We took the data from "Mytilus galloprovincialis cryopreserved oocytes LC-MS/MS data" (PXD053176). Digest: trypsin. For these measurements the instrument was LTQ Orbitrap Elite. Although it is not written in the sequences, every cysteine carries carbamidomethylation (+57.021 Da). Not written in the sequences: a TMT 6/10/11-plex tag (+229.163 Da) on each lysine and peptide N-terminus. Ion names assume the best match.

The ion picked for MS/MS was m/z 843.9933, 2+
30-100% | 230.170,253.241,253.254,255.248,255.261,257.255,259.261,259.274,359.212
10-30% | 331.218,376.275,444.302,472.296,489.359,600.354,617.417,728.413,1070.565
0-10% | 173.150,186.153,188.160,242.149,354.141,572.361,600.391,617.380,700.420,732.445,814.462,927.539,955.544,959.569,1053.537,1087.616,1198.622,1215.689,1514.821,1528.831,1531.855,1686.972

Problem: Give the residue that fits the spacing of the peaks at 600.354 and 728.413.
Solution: Here the gap is 128.059, a match for glutamine (Q) with its residue mass of 128.059.

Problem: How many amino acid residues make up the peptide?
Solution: 10 residues in total.

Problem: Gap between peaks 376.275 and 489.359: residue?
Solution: gap=113.084; residue=leucine or isoleucine (L/I); residue mass=113.084

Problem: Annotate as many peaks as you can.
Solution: 376.275 [y1 +K], 489.359 [y2 +I], 617.417 [y3 +Q], 732.445 [y4 +D], 959.569 [y6 +NL], 1215.689 [y8 +QQ], 359.212 [b1 +E], 472.296 [b2 +I], 600.354 [b3 +Q], 728.413 [b4 +Q], 955.544 [b6 +NL], 1070.565 [b7 +D], 1198.622 [b8 +Q], 600.391 [y3-NH3], 1053.537 [b7-NH3], 331.218 [a1], 444.302 [a2], 572.361 [a3], 700.420 [a4], 927.539 [a6], 1686.972 [prec], 230.170 [intact tag]

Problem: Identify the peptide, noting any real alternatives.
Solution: EIQQNLDQIK (99%)

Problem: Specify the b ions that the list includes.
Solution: b1, b2, b3, b4, b6, b7 and b8.

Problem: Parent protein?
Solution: Vitellogenin (MGAL_10B083961, A0A8B6F3S5), residues 1932 to 1941.